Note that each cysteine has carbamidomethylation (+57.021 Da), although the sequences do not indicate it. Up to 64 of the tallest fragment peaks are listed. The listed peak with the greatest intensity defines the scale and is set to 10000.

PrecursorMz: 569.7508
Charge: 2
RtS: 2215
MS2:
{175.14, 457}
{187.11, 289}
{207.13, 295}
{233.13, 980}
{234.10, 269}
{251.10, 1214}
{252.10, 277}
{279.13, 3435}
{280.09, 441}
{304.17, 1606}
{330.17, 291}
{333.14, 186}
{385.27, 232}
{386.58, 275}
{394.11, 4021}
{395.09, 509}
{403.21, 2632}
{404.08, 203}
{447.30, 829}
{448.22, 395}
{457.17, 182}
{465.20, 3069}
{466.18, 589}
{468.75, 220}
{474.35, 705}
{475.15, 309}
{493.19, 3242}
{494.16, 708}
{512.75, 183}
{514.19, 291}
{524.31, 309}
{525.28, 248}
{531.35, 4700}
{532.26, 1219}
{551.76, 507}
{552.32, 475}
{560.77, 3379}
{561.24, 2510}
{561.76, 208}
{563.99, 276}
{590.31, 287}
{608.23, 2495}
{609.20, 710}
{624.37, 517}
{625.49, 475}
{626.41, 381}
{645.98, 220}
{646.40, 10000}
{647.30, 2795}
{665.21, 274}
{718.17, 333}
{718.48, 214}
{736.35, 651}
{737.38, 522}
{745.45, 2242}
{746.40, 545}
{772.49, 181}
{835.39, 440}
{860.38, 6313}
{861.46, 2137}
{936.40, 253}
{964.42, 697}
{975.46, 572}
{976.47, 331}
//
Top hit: YDDVDGAVER, 99%
Chemical formula: C47H71N13O20
Precursor mass error: -6.0 ppm
Matched intensity: 79%
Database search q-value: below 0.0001
Protein: Protein kinase A anchor protein nuclear localisation signal domain-containing protein (AB1Y20_009880, A0AB34K5N5)
Position in protein: 126-135
Protein's organism: Prymnesium parvum
Stretches of unproven order: none
Annotated peaks: 175.14 -> y(1); 251.10 -> a(2); 279.13 -> b(2); 304.17 -> y(2); 385.27 -> y(3)-18; 394.11 -> b(3); 395.09 -> b(3) iso1; 403.21 -> y(3); 404.08 -> y(3) iso1; 457.17 -> y(4)-17; 465.20 -> a(4); 474.35 -> y(4); 493.19 -> b(4); 494.16 -> b(4) iso1; 514.19 -> y(5)-17; 531.35 -> y(5); 532.26 -> y(5) iso1; 560.77 -> parent-18^2+; 590.31 -> b(5)-18; 608.23 -> b(5); 609.20 -> b(5) iso1; 646.40 -> y(6); 665.21 -> b(6); 736.35 -> b(7); 745.45 -> y(7); 746.40 -> y(7) iso1; 835.39 -> b(8); 860.38 -> y(8); 861.46 -> y(8) iso1; 936.40 -> a(9); 964.42 -> b(9); 975.46 -> y(9); 976.47 -> y(9) iso1

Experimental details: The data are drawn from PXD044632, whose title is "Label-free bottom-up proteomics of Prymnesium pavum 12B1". organism=Prymnesium parvum. Protease: trypsin. Spectra were recorded on Orbitrap Fusion using CID fragmentation. Fragment masses are of low resolution, good to about 0.5 m/z.